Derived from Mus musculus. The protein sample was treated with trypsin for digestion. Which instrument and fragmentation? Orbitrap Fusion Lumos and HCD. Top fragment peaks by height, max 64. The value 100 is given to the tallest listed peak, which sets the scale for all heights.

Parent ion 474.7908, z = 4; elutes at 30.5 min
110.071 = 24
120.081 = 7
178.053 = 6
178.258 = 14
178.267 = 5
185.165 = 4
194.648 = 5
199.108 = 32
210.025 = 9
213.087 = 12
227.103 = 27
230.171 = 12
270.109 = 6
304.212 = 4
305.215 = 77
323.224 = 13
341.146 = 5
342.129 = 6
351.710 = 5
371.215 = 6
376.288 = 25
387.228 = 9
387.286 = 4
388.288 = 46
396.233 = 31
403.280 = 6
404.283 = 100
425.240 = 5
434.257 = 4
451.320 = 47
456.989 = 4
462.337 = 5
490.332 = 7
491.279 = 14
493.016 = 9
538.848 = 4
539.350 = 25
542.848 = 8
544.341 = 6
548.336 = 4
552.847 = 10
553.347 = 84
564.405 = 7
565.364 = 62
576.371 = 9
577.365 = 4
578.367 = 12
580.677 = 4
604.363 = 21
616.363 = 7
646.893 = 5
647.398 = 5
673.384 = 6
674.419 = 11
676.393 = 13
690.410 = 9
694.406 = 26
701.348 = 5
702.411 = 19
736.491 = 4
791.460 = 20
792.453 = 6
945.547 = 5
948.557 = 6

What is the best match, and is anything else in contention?
[+304.2071]-VPDGK[+304.2071]PENK[+304.2071]
ID confidence: 99%

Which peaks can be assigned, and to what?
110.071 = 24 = ?
120.081 = 7 = ?
178.053 = 6 = ?
178.258 = 14 = ?
178.267 = 5 = ?
185.165 = 4 = ?
194.648 = 5 = ?
199.108 = 32 = int. PE-CO
210.025 = 9 = ?
213.087 = 12 = int. PD
227.103 = 27 = int. PE
230.171 = 12 = ?
270.109 = 6 = int. PDG
304.212 = 4 = ?
305.215 = 77 = cleaved tag
323.224 = 13 = ?
341.146 = 5 = int. PEN
342.129 = 6 = ?
351.710 = 5 = ?
371.215 = 6 = ?
376.288 = 25 = a1
387.228 = 9 = y4-H2O²⁺
387.286 = 4 = ?
388.288 = 46 = ?
396.233 = 31 = y4²⁺
403.280 = 6 = ?
404.283 = 100 = b1
425.240 = 5 = ?
434.257 = 4 = ?
451.320 = 47 = y1
456.989 = 4 = ?
462.337 = 5 = int. GK[+304.2071]-CO
490.332 = 7 = int. GK[+304.2071]
491.279 = 14 = ?
493.016 = 9 = ?
538.848 = 4 = ?
539.350 = 25 = ?
542.848 = 8 = ?
544.341 = 6 = b5-H2O²⁺
548.336 = 4 = y2-NH3
552.847 = 10 = ?
553.347 = 84 = b5²⁺
564.405 = 7 = ?
565.364 = 62 = y2
576.371 = 9 = ?
577.365 = 4 = ?
578.367 = 12 = ?
580.677 = 4 = ?
604.363 = 21 = ?
616.363 = 7 = b3
646.893 = 5 = ?
647.398 = 5 = ?
673.384 = 6 = b4
674.419 = 11 = ?
676.393 = 13 = y3-H2O
690.410 = 9 = ?
694.406 = 26 = y3
701.348 = 5 = ?
702.411 = 19 = int. PDGK[+304.2071]
736.491 = 4 = ?
791.460 = 20 = y4
792.453 = 6 = ?
945.547 = 5 = ?
948.557 = 6 = ?

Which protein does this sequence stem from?
Inorganic pyrophosphatase 2, mitochondrial (Ppa2, Q91VM9), residues 238 to 246.

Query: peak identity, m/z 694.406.
m/z 694.406: y3, the last 3 residues (ENK), charge 1+.

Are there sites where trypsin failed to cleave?
None present.

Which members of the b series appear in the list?
b1, b3, b4 and b5.